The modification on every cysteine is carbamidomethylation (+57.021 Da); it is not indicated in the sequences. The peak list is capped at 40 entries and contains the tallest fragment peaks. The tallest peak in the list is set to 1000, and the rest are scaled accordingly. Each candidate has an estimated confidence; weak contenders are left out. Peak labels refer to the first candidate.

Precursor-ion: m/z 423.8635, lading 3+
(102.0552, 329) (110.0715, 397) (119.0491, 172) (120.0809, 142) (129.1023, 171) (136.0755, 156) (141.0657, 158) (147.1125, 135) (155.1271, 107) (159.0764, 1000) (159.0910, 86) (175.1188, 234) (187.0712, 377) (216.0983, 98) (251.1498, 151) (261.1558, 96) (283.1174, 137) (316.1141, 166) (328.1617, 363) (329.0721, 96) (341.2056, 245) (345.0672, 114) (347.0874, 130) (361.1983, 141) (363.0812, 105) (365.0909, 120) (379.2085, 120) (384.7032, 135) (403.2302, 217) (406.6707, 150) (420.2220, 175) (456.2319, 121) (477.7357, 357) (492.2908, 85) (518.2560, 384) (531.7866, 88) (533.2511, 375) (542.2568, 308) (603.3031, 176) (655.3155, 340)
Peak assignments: 175.12 is y1 +R, 403.23 is y3 +LD, 518.26 is y4 +N[Deamidated], 655.32 is y5 +H, 328.16 is y5++, 384.70 is y6++ +L, 420.22 is y7++ +A, 477.74 is y8++ +D, 542.26 is y9++ +E, 187.07 is b2 +DA, 316.11 is b3 +E, 533.25 is y9-H2O++, 159.08 is a2, 251.15 is internal LH, 102.06 is imm E, 110.07 is imm H
Interpretation: DAEDALHN[Deamidated]LDR (0.99)
Mods: deamidation on N8
Calculated mass: 1268.5633 Da
Protein: Serine/arginine-rich splicing factor 10 (SRSF10, O75494)
Organism: Homo sapiens

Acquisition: Sample source (organism): Homo sapiens. The sample: material: prostate tissue (FFPE); method: Super-SILAC spike-in, Q Exactive; extract: whole cell protein extract, FASP, SAX fractionated. The digestion used trypsin. Fragmentation: HCD.